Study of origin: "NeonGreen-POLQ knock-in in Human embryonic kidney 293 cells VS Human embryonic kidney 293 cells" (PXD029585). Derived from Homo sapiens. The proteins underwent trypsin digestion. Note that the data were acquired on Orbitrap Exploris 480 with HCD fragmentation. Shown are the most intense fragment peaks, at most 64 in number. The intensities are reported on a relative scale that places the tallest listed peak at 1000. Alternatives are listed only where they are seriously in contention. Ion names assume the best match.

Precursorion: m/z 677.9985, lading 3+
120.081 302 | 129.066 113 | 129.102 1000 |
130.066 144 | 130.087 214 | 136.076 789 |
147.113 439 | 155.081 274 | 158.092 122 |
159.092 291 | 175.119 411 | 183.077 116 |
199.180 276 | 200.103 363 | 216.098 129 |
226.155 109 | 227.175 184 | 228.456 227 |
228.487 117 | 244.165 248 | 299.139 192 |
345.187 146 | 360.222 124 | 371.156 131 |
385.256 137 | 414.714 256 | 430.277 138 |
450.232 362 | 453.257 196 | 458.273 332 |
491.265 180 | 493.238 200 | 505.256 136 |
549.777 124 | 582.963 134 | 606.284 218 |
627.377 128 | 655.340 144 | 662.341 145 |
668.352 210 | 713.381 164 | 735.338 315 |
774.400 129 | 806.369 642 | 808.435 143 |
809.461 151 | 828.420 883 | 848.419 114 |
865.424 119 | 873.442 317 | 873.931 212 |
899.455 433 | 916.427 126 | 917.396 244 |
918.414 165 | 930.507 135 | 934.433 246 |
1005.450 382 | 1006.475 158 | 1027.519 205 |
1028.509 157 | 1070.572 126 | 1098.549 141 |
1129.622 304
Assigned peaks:
y1-18: 129.102
y1-17: 130.087
y1: 147.113
internal PG: 155.081
internal AQ: 200.103
b3: 345.187
y3: 360.222
internal PGTD: 371.156
b8^2: 414.714
a4: 430.277
b9^2: 450.232
b4: 458.273
y4: 491.265
b10-18^2: 505.256
b11^2: 549.777
y5: 606.284
b7: 713.381
y6: 735.338
y7: 806.369
b8: 828.420
b9: 899.455
y8-18: 916.427
y8-17: 917.396
y8: 934.433
y9: 1005.450
b10: 1027.519
b11: 1098.549
Possible sequences: {"STRIPGTDAQAQAEDMNVK": "firm, 99%"}
PTMs: none; Theoretical neutral mass: 2030.9691 Da; Share of listed intensity explained: 53%; Backbone bonds with an ion: 13 of 18; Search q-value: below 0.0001; Measured neutral mass: 2030.974 Da